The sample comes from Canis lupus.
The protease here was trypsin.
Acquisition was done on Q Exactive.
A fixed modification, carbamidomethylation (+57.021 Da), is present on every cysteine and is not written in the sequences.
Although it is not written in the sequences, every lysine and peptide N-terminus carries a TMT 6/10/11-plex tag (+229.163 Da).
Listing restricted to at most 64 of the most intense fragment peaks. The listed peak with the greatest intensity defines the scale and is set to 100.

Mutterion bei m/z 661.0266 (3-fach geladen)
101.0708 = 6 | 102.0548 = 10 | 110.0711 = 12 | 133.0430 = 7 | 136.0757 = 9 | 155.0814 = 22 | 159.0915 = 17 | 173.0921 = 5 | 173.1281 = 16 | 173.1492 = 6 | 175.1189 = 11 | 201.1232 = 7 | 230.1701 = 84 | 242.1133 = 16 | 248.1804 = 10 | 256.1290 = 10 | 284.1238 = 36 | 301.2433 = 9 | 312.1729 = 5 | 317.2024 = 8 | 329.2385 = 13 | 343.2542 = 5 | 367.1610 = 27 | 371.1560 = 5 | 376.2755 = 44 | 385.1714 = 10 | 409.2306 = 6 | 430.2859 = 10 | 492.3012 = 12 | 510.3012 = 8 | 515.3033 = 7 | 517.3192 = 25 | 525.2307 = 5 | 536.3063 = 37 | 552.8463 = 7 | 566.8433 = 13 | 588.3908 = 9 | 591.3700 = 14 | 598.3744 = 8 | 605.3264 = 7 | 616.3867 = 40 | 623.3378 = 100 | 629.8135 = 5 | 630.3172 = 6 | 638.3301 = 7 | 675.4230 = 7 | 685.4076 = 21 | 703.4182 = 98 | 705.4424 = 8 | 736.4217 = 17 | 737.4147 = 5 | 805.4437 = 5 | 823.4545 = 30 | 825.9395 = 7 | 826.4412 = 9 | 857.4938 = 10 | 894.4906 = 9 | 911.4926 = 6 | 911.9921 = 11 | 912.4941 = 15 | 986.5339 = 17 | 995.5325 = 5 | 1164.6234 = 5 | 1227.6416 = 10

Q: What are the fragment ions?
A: y1 (376.2755), y2 (536.3063), y3 (623.3378), y3++ (312.1729), y4 (736.4217), y5 (823.4545), y6 (894.4906), y7 (995.5325), b1 (317.2024), b2 (430.2859), b3 (517.3192), b4 (616.3867), b5 (703.4182), b7 (857.4938), b8 (986.5339), y3-H2O (605.3264), y5-H2O (805.4437), b4-H2O (598.3744), b5-H2O (685.4076), b11-H2O (1227.6416), a4 (588.3908), a5 (675.4230), int. PG (155.0814), int. TA (173.0921), int. LS-CO (173.1281), int. LS (201.1232), int. SPG (242.1133), int. PGE (284.1238), int. SPGE (371.1560), int. PGET (385.1714), immonium E (102.0548), immonium C(cam) (133.0430), intact tag (230.1701)

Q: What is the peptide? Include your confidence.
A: SLSVSPGETASISCK 99%

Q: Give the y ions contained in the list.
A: y1, y2, y3, y4, y5, y6 and y7.

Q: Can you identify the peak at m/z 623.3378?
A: The peak at m/z 623.3378 belongs to y3, i.e. the last 3 residues (SCK), charge 1+.